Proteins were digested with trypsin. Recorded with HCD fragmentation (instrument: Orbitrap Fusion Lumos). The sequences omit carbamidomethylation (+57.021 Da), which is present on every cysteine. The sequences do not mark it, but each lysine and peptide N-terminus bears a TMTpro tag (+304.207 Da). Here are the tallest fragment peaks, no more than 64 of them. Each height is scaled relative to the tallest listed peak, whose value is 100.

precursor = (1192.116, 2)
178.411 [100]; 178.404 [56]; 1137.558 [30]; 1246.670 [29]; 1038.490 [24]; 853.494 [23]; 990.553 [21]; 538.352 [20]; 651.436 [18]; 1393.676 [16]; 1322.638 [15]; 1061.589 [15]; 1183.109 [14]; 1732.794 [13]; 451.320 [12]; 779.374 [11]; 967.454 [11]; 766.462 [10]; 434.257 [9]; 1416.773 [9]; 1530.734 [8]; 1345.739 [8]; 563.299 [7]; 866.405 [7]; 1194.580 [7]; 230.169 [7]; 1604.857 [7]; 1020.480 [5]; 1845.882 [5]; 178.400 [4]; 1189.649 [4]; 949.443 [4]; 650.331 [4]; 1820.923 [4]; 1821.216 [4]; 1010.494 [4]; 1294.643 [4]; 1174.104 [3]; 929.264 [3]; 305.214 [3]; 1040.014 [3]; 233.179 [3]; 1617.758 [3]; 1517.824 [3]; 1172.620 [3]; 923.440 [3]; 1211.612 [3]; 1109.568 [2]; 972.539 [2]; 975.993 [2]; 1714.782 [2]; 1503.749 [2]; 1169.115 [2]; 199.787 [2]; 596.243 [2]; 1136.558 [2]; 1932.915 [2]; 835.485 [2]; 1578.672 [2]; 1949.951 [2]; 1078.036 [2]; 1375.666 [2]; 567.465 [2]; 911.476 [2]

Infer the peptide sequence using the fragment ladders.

The precursor at m/z 1192.116, charge 2+, has a neutral mass of 2382.217 Da.

y ions: C-terminus first, starting mass water plus a proton (19.018):
y1 451.320: +432.302 = K(+304.21)
y2 538.352: +87.032 = S
y3 651.436: +113.084 = L/I
y4 766.462: +115.026 = D
y5 853.494: +87.032 = S
y6 990.553: +137.059 = H
y7 1061.589: +71.036 = A
y8 1189.649: +128.060 = Q
y9 1246.670: +57.021 = G
y10 1345.739: +99.069 = V
y11 1416.773: +71.034 = A
y12 1517.824: +101.051 = T
y13 1604.857: +87.033 = S
y15 1820.923: +216.066 = a mass that would fit D + T, or E + S
From the last y ion to the intact peptide (MH+): 562.30 = tentatively E + E, after taking off the terminal +304.21

b ladder from the N-terminus, baseline proton = 1.007:
b1 434.257: +433.250 = E with the terminal +304.21
b2 563.299: +129.042 = E
b3 650.331: +87.032 = S
b4 779.374: +129.043 = E
b5 866.405: +87.031 = S
b6 967.454: +101.049 = T
b7 1038.490: +71.036 = A
b8 1137.558: +99.068 = V
b9 1194.580: +57.022 = G
b10 1322.638: +128.058 = Q
b11 1393.676: +71.038 = A
b12 1530.734: +137.058 = H
b13 1617.758: +87.024 = S
b14 1732.794: +115.036 = D
b15 1845.882: +113.088 = L/I
b16 1932.915: +87.033 = S
Delta (MH+ - H2O - last b): 432.30 = K(+304.21)

The matched sequence, EESESTAVGQAHSDISK, has a theoretical mass of 2382.216 Da. The mass differences alone cannot distinguish L from I.

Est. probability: 0.99
Identified fragments: whole tag at 305.214, b1 at 434.257, y1 at 451.320, y2 at 538.352, b2 at 563.299, b3 at 650.331, y3 at 651.436, y4 at 766.462, b4 at 779.374, y5-H2O at 835.485, y5 at 853.494, b5 at 866.405, b15^2+ at 923.440, b6-H2O at 949.443, b6 at 967.454, y6-H2O at 972.539, y6 at 990.553, a7 at 1010.494, b7-H2O at 1020.480, b7 at 1038.490, y7 at 1061.589, a8 at 1109.568, b8 at 1137.558, y8-NH3 at 1172.620, precursor-H2O^2+ at 1183.109, y8 at 1189.649, b9 at 1194.580, y9 at 1246.670, a10 at 1294.643, b10 at 1322.638, y10 at 1345.739, b11-H2O at 1375.666, b11 at 1393.676, y11 at 1416.773, y12 at 1517.824, b12 at 1530.734, y13 at 1604.857, b13 at 1617.758, b14-H2O at 1714.782, b14 at 1732.794, y15 at 1820.923, b15 at 1845.882, b16 at 1932.915